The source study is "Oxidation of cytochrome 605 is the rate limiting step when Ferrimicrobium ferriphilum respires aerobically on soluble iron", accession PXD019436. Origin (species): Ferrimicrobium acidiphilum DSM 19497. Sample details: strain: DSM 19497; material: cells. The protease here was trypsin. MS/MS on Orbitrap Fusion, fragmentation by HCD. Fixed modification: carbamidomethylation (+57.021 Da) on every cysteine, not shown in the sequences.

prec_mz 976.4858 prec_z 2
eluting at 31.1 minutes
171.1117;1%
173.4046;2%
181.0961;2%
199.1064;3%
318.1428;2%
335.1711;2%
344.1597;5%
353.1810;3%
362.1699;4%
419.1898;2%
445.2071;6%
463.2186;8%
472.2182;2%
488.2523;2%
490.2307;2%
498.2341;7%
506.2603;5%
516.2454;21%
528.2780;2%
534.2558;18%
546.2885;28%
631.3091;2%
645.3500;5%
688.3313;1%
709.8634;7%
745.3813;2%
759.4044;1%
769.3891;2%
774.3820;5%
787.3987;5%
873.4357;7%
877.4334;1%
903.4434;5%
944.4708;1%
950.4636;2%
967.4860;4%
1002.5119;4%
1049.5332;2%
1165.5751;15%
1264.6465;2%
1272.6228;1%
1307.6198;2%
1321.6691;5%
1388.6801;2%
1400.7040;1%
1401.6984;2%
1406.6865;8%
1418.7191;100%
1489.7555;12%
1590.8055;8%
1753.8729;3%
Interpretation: PTYTAPGVYVEEVPSSQK
Certainty: confident
Modified residues: none | Chemical formula: C88H134N20O30 | Monoisotopic mass: 1950.9575 Da | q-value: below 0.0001 | From protein: Phage tail sheath protein (FEAC_28460, A0A0D8FR14) | Residues: 2-19 | Organism: Ferrimicrobium acidiphilum | Observed mass: 1950.957 Da
Peak assignments: 171.1117 = a2 | 181.0961 = b2-H2O | 199.1064 = b2 | 344.1597 = b3-H2O | 362.1699 = b3 | 445.2071 = b4-H2O | 463.2186 = b4 | 506.2603 = a5 | 516.2454 = b5-H2O | 528.2780 = y5-H2O | 534.2558 = b5 | 546.2885 = y5 | 631.3091 = b6 | 688.3313 = b7 | 709.8634 = y13(2+) | 745.3813 = y14(2+) | 759.4044 = a8 | 769.3891 = b8-H2O | 787.3987 = b8 | 877.4334 = y16(2+) | 903.4434 = y8 | 950.4636 = b9 | 967.4860 = parent-H2O(2+) | 1002.5119 = y9 | 1049.5332 = b10 | 1165.5751 = y10 | 1264.6465 = y11 | 1307.6198 = b12 | 1321.6691 = y12 | 1388.6801 = b13-H2O | 1400.7040 = y13-H2O | 1401.6984 = y13-NH3 | 1406.6865 = b13 | 1418.7191 = y13 | 1489.7555 = y14 | 1590.8055 = y15 | 1753.8729 = y16